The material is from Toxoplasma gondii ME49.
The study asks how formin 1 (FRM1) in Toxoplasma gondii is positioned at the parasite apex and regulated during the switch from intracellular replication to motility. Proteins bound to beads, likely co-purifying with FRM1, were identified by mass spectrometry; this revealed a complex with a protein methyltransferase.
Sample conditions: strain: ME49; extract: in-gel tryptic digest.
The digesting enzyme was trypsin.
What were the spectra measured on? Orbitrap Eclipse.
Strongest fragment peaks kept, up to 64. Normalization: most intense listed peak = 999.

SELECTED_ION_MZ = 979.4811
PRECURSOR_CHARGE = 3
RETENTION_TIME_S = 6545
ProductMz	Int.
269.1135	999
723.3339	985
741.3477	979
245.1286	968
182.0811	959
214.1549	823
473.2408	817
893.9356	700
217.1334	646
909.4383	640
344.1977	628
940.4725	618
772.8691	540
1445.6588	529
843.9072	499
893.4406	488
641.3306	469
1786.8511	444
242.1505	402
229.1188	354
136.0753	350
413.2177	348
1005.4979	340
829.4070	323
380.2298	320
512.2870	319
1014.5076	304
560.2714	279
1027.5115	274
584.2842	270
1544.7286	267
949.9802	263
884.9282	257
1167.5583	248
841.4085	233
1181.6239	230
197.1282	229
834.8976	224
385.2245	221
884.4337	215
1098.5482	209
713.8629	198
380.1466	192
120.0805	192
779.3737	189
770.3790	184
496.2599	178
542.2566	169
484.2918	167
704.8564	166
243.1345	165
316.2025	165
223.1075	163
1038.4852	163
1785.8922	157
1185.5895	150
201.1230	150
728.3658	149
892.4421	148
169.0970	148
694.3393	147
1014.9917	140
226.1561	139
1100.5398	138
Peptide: QIPGPKPGC[+57.0215]FVSGTMEVLEPAPFVESY
Estimated confidence: strong, 90%
Elemental formula: C134H202N30O40S2
Mass error: +2.7 ppm
Share of listed intensity explained: 74%
Backbone bonds with an ion: 11 of 26
Precursor neutral mass: 2935.421 Da
Annotation:
182.0811  y1
269.1135  y2
741.3477  y6
909.4383  y8
1038.4852  y9
242.1505  b2
1181.6239  b11
713.8629  b14(2+)
779.3737  b15(2+)
843.9072  b16(2+)
1785.8922  b17
893.4406  b17(2+)
949.9802  b18(2+)
1014.5076  b19(2+)
1098.5482  b21(2+)
380.1466  y3-H2O
723.3339  y6-H2O
704.8564  b14-H2O(2+)
770.3790  b15-H2O(2+)
834.8976  b16-H2O(2+)
884.4337  b17-H2O(2+)
884.9282  b17-NH3(2+)
1005.4979  b19-H2O(2+)
214.1549  a2
169.0970  int PA
201.1230  int EV-CO
217.1334  int PF-CO
226.1561  int PK
229.1188  int EV
243.1345  int LE
245.1286  int PF
344.1977  int PFV
380.2298  int PGPK
413.2177  int PAPF
473.2408  int MEVL
512.2870  int PAPFV
560.2714  int PFVES
641.3306  int PAPFVE
120.0805  imm. F
136.0753  imm. Y
893.9356  b17(2+) M+1